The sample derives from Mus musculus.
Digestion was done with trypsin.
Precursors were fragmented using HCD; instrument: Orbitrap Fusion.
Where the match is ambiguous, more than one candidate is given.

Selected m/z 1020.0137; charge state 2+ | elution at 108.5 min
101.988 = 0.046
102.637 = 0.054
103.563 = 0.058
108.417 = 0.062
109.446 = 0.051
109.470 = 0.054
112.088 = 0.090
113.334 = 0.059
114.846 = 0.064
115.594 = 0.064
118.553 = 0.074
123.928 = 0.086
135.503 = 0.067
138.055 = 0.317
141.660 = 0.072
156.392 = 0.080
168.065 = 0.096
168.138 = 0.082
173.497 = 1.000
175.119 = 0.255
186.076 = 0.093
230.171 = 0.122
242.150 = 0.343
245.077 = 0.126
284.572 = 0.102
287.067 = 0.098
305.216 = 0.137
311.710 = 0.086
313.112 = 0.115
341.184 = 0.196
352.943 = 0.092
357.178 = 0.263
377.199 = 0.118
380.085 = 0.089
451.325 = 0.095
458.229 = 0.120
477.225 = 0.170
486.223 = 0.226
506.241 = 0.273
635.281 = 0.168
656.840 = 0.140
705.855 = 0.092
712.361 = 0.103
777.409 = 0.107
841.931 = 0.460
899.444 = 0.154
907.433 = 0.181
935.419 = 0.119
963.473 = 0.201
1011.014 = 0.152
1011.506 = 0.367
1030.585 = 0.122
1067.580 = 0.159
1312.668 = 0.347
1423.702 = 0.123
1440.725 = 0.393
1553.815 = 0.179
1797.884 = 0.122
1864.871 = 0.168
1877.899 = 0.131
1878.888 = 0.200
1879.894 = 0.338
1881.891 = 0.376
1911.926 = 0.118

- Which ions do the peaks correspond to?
  175.119 y(1), 377.199 y(3), 506.241 y(4), 635.281 y(5), 1067.580 y(6), 1312.668 y(8), 656.840 y(8)++, 1440.725 y(9), 1553.815 y(10), 777.409 y(10)++, 841.931 y(11)++, 1797.884 y(12), 899.444 y(12)++, 963.473 y(13)++, 242.150 b(2), 357.178 b(3), 486.223 b(4), 1423.702 y(9)-NH3, 712.361 y(9)-NH3++, 458.229 a(4), 1011.014 precursor-H2O++, 1011.506 precursor-NH3++, 245.077 internal DE, 112.088 Imm-R-NH3, 305.216 cleaved tag

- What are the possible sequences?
  LQDEIQNMK(+304.21)EEMAR (0.99)

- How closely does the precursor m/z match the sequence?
  The expected m/z is 1020.0147, making the error -1.0 ppm.

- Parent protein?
  Vimentin (Vim, P20152), residues 365 to 378.

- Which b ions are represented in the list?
  b2, b3 and b4.